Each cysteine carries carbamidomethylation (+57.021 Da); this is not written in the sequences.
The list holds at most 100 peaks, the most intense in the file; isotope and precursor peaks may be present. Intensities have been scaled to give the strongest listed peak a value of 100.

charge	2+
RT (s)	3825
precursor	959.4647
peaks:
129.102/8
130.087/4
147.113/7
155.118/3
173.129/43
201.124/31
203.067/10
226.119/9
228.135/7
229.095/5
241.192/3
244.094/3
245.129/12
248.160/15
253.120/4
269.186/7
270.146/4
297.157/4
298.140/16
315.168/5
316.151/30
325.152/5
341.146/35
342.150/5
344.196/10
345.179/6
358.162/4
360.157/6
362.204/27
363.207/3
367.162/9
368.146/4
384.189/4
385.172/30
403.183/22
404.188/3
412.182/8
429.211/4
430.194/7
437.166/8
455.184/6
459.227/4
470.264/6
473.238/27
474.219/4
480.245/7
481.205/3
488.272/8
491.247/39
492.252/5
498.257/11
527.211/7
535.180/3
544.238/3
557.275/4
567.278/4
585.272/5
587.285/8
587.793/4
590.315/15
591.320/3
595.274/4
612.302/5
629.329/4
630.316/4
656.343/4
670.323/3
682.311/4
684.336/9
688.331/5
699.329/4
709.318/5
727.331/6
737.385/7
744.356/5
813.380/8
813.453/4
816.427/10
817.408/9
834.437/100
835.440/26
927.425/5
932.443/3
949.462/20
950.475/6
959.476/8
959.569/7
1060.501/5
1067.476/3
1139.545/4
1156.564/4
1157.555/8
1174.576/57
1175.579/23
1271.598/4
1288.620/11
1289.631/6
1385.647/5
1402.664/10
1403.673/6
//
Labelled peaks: y1 (147.113); y2 (248.160); y3 (362.204); y4 (491.247); y5 (590.315); y6 (737.385); y7 (834.437); y8 (949.462); y10 (1174.576); y11 (1288.620); y12 (1402.664); b2 (201.124); b3 (316.151); b4 (403.183); b6 (630.316); b7 (744.356); y1-H2O (129.102); y1-NH3 (130.087); y3-H2O (344.196); y3-NH3 (345.179); y4-H2O (473.238); y4-NH3 (474.219); y7-H2O (816.427); y7-NH3 (817.408); y8-NH3 (932.443); y9-NH3 (1060.501); y10-H2O (1156.564); y10-NH3 (1157.555); y11-NH3 (1271.598); y12-NH3 (1385.647); b3-H2O (298.140); b4-H2O (385.172); b5-H2O (498.257); b6-H2O (612.302); b7-NH3 (727.331); a2 (173.129); DS internal (203.067); PQ internal (226.119); LN internal (228.135); NN internal (229.095); QD internal (244.094); PF internal (245.129); SLN-H2O internal (297.157); SLN internal (315.168); PQD internal (341.146); DPF internal (360.157); SLNN internal (429.211); DSLN internal (430.194); DPFV internal (459.227); PQDPF internal (585.272); PFVEN internal (587.285); PQDPFV internal (684.336); PFVENT internal (688.331); PQD internal iso1 (342.150); y3 iso1 (363.207); b4 iso1 (404.188); y4 iso1 (492.252); y5 iso1 (591.320); y7 iso1 (835.440); y10 iso1 (1175.579); y11 iso1 (1289.631); y12 iso1 (1403.673)
Proposed peptides:
1. SIDSLNNPQDPFVENTK [99%]
Molecular formula: C82H128N22O31; Monoisotopic mass: 1916.9116 Da; Mass error: +1.7 ppm; Matched intensity: 81%; Backbone bonds with an ion: 14 of 16; Protein's organism: Homo sapiens; Neutral mass: 1916.915 Da

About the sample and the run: The sample derives from Homo sapiens. Recorded for this sample: clinical group: histologically normal; time: fetal; material: liver; extract: basic reversed-phase peptide fractionation; method: basic reversed-phase fractionation, LTQ Orbitrap Elite; fraction: 19. Acquired with HCD fragmentation.